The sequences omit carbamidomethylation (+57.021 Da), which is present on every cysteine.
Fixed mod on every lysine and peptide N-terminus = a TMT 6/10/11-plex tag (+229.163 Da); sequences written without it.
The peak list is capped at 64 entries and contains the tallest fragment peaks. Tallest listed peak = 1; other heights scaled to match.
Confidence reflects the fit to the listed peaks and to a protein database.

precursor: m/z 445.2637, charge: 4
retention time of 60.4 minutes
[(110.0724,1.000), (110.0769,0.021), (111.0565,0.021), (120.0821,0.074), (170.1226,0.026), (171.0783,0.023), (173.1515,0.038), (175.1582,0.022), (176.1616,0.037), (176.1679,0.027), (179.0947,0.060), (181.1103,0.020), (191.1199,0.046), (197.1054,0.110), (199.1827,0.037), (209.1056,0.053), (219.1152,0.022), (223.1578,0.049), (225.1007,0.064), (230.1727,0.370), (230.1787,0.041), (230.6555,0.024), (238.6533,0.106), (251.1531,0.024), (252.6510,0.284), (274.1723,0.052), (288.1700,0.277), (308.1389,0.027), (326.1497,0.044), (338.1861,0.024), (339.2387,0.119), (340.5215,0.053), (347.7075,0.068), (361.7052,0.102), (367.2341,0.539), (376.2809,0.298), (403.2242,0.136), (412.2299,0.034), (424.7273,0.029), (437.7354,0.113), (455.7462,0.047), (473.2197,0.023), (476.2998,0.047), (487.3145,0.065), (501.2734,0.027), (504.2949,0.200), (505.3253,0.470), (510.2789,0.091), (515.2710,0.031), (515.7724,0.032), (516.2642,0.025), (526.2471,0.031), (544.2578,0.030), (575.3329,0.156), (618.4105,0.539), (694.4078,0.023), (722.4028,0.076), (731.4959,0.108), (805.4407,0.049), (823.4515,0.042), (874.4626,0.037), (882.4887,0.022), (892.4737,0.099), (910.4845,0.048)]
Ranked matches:
* HHAFTSHILEK (near certain)
Modifications: only the fixed ones
Molecular formula: C76[13C]8H130N20[15N]2O20
Mass error: +12.1 ppm
Explained intensity: 85%
Protein match: Large ribosomal subunit protein bL35 (rpmI, B8FZK1)
Protein's organism: Desulfitobacterium hafniense
Peak assignments:
mz,ion
110.0724,imm. H
120.0821,imm. F
181.1103,int HA-CO
191.1199,int AF-CO
197.1054,int SH-CO
209.1056,int HA
219.1152,int AF
223.1578,int HI-CO
225.1007,int SH
230.1727,tag ion
251.1531,int HI
252.6510,b2++
288.1700,b3++
308.1389,int TSH-H2O
326.1497,int TSH
338.1861,int SHI
339.2387,a1
361.7052,b4++
367.2341,b1
376.2809,y1
403.2242,b5-H2O++
412.2299,b5++
455.7462,b6++
473.2197,int FTSH
476.2998,a2
487.3145,y2-H2O
504.2949,b2
505.3253,y2
515.2710,b7-H2O++
515.7724,b7-H2O++ 13C
575.3329,b3
618.4105,y3
694.4078,a4
722.4028,b4
731.4959,y4
805.4407,b5-H2O
823.4515,b5
882.4887,a6
892.4737,b6-H2O
910.4845,b6

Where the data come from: Sample species: Desulfitobacterium hafniense DCB-2. Experimental condition: strain: DCB-2; material: cells; extract: OFF-Gel peptide fraction; fraction: 10. Digestion of the proteins employed trypsin. The peptide ions were fragmented by HCD; the mass spectrometer was Orbitrap Fusion Lumos.